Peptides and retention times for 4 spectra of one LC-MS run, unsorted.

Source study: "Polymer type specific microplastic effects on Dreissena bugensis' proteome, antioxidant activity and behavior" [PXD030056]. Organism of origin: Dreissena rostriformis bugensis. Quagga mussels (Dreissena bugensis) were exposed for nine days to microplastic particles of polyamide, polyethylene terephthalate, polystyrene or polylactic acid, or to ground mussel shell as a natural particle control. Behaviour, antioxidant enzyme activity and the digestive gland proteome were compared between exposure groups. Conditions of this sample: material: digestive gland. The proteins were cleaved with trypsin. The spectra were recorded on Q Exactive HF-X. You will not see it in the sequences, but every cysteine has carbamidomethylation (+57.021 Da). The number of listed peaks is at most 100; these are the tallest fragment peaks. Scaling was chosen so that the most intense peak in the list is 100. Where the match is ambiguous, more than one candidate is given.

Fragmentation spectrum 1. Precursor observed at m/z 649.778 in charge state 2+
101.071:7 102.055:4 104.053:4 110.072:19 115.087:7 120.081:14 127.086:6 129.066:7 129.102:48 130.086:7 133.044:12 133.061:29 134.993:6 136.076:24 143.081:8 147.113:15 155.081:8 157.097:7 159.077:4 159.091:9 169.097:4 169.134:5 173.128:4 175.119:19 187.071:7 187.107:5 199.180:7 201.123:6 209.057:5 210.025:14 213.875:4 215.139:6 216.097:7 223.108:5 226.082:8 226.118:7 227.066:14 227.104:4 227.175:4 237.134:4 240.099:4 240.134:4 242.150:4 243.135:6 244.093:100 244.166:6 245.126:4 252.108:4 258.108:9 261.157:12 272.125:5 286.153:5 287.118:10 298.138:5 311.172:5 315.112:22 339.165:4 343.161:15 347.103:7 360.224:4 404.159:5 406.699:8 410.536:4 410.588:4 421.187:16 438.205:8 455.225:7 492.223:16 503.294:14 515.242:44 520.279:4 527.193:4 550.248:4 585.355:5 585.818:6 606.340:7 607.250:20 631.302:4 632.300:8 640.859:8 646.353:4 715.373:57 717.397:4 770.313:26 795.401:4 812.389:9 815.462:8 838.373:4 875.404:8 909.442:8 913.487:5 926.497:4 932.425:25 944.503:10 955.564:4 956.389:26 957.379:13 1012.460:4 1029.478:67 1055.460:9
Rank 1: DQVWYDACNK
Confidence: 99%
What each peak is:
147.113	y1
261.157	y2
421.187	y3
492.223	y4
607.250	y5
770.313	y6
956.389	y7
1055.460	y8
244.093	b2
343.161	b3
129.102	y1-H2O
130.086	y1-NH3
404.159	y3-NH3
226.082	b2-H2O
227.066	b2-NH3
216.097	a2
347.103	internal-DAC
101.071	Q immonium
133.044	C(cam) immonium
136.076	Y immonium
159.091	W immonium
Elution time: 72.5 minutes

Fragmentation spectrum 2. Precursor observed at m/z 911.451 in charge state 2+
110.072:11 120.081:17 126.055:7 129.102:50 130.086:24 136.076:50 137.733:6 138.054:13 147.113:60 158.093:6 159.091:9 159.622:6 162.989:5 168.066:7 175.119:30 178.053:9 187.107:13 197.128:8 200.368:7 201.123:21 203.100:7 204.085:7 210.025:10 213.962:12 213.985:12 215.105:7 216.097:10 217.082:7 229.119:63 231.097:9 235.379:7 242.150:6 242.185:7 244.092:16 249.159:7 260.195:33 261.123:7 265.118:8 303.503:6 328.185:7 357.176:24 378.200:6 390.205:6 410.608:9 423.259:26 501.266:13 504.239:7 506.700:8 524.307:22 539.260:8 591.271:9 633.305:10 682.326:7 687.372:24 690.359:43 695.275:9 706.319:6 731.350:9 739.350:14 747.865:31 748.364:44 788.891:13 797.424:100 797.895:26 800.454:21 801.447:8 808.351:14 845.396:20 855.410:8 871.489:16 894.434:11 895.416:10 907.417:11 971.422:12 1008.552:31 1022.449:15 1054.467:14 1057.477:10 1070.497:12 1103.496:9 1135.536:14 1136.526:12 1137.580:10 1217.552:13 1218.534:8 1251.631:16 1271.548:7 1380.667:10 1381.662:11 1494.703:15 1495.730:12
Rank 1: IDVN(deam)GANEHALYTYLK
Confidence: 90%
What each peak is:
147.113	y1
260.195	y2
423.259	y3
524.307	y4
687.372	y5
800.454	y6
871.489	y7
1008.552	y8
1137.580	y9
1251.631	y10
690.359	y12(2+)
1494.703	y13
747.865	y13(2+)
229.119	b2
328.185	b3
1022.449	b10
1135.536	b11
129.102	y1-H2O
130.086	y1-NH3
242.185	y2-H2O
739.350	y13-NH3(2+)
788.891	y14-NH3(2+)
201.123	a2
216.097	internal-NE-CO
244.092	internal-NE
265.118	internal-YT
378.200	internal-LYT
110.072	H immonium
136.076	Y immonium
748.364	y13(2+) M+1
Elution time: 98.7 minutes

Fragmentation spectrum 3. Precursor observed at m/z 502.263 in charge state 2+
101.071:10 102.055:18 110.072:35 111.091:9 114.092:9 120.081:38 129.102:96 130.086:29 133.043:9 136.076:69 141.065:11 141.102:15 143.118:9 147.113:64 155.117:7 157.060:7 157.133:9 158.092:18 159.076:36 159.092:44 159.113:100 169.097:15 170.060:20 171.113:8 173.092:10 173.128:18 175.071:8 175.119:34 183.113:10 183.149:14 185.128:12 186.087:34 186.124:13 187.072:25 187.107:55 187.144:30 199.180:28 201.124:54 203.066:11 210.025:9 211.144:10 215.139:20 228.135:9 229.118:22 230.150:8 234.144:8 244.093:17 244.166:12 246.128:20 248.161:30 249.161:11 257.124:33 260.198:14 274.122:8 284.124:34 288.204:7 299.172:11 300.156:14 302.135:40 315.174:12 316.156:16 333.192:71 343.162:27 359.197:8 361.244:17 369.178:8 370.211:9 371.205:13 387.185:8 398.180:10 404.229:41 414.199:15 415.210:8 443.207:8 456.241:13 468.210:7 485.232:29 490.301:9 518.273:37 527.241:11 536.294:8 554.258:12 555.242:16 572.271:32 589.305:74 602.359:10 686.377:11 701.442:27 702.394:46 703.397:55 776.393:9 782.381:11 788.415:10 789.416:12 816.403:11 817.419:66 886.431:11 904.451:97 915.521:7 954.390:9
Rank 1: VSDIANAWK
Confidence: 99%
What each peak is:
147.113	y1
333.192	y2
404.229	y3
518.273	y4
589.305	y5
702.394	y6
817.419	y7
904.451	y8
187.107	b2
302.135	b3
129.102	y1-H2O
130.086	y1-NH3
169.097	b2-H2O
284.124	b3-H2O
159.113	a2
257.124	internal-ANA
299.172	internal-IAN
300.156	internal-DIA
370.211	internal-IANA
387.185	internal-SDIA
414.199	internal-DIAN
159.092	W immonium
Elution time: 69.0 minutes

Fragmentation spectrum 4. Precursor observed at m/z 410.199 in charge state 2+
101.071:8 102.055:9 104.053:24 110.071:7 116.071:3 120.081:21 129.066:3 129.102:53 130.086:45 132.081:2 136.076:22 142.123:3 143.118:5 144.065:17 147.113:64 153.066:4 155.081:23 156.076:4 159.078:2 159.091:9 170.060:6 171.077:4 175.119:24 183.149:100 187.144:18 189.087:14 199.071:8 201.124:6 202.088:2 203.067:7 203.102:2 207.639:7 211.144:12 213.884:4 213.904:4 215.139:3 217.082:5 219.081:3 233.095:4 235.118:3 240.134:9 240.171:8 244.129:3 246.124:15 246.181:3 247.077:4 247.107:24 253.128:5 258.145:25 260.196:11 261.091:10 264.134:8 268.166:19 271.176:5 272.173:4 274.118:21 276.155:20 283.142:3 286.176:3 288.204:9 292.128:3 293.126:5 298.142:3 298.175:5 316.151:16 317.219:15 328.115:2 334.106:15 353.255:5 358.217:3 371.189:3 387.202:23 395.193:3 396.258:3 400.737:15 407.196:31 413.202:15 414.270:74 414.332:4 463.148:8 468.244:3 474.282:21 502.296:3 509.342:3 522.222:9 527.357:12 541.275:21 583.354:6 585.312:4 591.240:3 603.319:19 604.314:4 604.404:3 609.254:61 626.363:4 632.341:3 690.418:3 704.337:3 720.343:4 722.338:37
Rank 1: PISDMEK
Confidence: 99%
What each peak is:
147.113	y1
276.155	y2
407.196	y3
522.222	y4
609.254	y5
722.338	y6
211.144	b2
298.175	b3
413.202	b4
129.102	y1-H2O
130.086	y1-NH3
258.145	y2-H2O
591.240	y5-H2O
395.193	b4-H2O
183.149	a2
316.151	internal-ISD
334.106	internal-SDM
463.148	internal-SDME
102.055	E immonium
104.053	M immonium
Elution time: 66.0 minutes